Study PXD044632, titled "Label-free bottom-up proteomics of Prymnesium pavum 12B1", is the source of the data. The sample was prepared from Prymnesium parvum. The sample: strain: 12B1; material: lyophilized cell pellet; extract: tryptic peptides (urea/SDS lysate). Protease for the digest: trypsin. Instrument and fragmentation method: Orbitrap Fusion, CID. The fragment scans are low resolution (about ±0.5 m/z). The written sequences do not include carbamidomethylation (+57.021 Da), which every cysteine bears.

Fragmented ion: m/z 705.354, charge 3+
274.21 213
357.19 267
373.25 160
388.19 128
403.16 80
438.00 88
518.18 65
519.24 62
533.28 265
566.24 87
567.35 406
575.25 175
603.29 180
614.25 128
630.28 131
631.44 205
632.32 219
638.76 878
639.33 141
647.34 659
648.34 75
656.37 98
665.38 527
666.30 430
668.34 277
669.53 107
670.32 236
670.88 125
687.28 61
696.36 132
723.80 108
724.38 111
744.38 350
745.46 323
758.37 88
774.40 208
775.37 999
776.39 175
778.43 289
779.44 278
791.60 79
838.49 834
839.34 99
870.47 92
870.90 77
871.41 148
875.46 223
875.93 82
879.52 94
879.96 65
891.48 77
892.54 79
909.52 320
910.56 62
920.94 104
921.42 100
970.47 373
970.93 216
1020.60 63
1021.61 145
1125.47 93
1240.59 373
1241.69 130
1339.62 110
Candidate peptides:
1. AGIDPITGLATDDVQNCVVR (0.99)
Mods: only the fixed ones
Elemental formula: C88H148N26O32S
Theoretical neutral mass: 2113.0474 Da
Share of listed intensity explained: 63%
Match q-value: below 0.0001
Source protein: Fibronectin type-III domain-containing protein (AB1Y20_011442, A0AB34ILV7)
Residues: 338-357
Organism: Prymnesium parvum
Stretches of unproven order: A1-D4, P5-I6, G8-L9, T11-D12
Peak identities:
y2	274.21
b4	357.19
y3	373.25
y6^2+	388.19
y7^2+	438.00
y4	533.28
b6	567.35
y10^2+	603.29
y11^2+	638.76
y5	647.34
y5 isotope	648.34
b7	668.34
b7 isotope	669.53
b14^2+	670.32
y13^2+	723.80
y6-NH3	758.37
y14^2+	774.40
y6	775.37
y6 isotope	776.39
b16^2+	791.60
b9	838.49
b9 isotope	839.34
y16-H2O^2+	870.47
b17^2+	871.41
y16^2+	879.52
b10-H2O	891.48
b10	909.52
b10 isotope	910.56
b18^2+	920.94
b19^2+	970.47
b12	1125.47
b13	1240.59
b13 isotope	1241.69
b14	1339.62